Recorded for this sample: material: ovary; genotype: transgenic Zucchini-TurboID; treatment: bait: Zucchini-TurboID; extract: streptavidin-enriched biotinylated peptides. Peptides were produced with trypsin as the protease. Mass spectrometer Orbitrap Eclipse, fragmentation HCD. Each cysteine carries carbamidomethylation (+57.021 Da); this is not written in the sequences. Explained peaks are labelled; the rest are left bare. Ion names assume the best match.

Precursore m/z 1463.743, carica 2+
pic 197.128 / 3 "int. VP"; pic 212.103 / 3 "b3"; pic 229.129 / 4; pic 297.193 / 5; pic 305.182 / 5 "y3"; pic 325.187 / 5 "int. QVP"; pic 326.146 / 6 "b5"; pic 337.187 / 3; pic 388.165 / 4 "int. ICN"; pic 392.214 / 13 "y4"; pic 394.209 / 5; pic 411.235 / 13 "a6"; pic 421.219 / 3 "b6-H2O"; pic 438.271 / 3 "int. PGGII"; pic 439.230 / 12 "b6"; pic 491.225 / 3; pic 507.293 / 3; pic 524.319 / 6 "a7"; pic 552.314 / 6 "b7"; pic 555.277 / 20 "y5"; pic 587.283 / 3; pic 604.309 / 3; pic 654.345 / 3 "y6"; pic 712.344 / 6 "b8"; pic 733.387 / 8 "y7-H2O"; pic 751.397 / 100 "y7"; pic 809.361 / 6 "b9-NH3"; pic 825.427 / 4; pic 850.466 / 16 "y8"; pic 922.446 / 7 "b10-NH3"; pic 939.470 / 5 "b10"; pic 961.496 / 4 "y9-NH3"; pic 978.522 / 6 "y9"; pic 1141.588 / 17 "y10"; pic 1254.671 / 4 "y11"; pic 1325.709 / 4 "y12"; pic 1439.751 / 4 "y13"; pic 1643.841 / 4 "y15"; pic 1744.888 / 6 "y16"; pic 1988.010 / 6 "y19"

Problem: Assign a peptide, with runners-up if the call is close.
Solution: GGPGGIICNIGSVTGFNAIYQVPVYSGTK 0.99

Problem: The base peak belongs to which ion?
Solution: m/z 751.397: y7, the last 7 residues (PVYSGTK), charge 1+.

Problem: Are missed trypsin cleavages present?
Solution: Count: 0.

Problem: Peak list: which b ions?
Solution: b3, b5, b6, b7, b8 and b10.